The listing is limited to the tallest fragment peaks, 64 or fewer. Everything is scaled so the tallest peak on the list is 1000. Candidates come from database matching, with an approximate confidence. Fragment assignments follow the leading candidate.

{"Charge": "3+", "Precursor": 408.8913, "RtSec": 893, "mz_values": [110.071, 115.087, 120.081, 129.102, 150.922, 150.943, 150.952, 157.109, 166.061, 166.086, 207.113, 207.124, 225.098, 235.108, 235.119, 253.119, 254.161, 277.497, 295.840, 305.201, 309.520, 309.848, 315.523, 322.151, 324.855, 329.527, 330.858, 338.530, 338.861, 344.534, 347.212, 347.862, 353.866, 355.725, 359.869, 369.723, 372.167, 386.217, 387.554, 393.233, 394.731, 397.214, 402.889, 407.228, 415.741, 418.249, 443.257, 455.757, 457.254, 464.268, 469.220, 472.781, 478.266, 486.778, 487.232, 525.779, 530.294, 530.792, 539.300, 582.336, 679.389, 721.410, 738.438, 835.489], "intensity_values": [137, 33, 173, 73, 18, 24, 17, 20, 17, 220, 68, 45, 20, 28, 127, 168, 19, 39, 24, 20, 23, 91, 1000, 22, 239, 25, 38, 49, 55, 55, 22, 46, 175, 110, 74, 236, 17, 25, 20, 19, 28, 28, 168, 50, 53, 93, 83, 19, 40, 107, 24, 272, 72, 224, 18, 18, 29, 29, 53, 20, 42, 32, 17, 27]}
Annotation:
ion	m/z
y1 +F	166.086
y2 +S	253.119
y4 +PH	487.232
b2 +RP	254.161
b5^2 +RKA	305.201
b6 +E	738.438
b6^2	369.723
b7 +P	835.489
b7^2	418.249
b8^2 +H	486.778
b9^2 +S	530.294
y2-18	235.108
y3-18	372.167
y4-18	469.220
y9-18^2	525.779
b3-17	393.233
b6-17	721.410
b8-17^2	478.266
prec-18^3	402.889
int(PHS)	322.151
int(PRKAE)	582.336
int(PRKAEP)	679.389
immonium H	110.071
immonium F	120.081
b9^2 M+1	530.792
Peptide call: RPRKAEPHSF (prob. 0.98)
Monoisotopic mass: 1223.6523 Da; Mass error: -0.2 ppm; Explained intensity: 36%; Backbone bonds with an ion: 6 of 9; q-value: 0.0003; Measured neutral mass: 1223.652 Da; Order not shown by the fragments: R1-P2, R3-A5

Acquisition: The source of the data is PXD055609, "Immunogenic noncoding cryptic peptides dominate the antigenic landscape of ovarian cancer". organism=Homo sapiens. The sample: clinical group: metastatic ovarian cancer; extract: HLA class I immunopeptidome. Protease treatment was omitted before the peptides were measured. MS2 spectra: HCD, acquired on Orbitrap Eclipse.